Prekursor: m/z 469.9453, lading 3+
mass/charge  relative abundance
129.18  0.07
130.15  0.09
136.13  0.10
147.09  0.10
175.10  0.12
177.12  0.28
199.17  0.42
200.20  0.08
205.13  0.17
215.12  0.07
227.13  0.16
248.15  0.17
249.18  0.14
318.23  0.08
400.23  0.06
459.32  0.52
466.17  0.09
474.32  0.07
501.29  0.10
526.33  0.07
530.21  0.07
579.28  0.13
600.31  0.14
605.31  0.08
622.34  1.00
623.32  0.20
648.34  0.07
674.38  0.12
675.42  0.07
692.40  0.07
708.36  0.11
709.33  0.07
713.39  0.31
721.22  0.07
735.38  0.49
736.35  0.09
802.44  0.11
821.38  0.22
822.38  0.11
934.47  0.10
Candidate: ILLEHQAEIITK - 99%
PTMs: none
Formula: C64H110N16O19
Monoisotopic mass: 1406.8133 Da
Share of listed intensity explained: 38%
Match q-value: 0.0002
Protein: Ankyrin (Tery_1000, Q117E6)
Measured neutral mass: 1406.814 Da
Order taken from the database: L3-H5, A7-E8
Identified fragments:
147.09 → y1
248.15 → y2
474.32 → y4
674.38 → y6
802.44 → y7
648.34 → y11++
227.13 → b2
934.47 → b8
129.18 → y1-H2O
130.15 → y1-NH3
622.34 → b11-H2O++
199.17 → a2
675.42 → y6 iso1

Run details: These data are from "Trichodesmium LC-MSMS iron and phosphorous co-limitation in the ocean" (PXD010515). The sample under study is from Trichodesmium erythraeum IMS101. Conditions of this sample: strain: IMS101. The digesting enzyme was trypsin. The mass spectrometer was Orbitrap Fusion. Fragment tolerance: 0.5 m/z.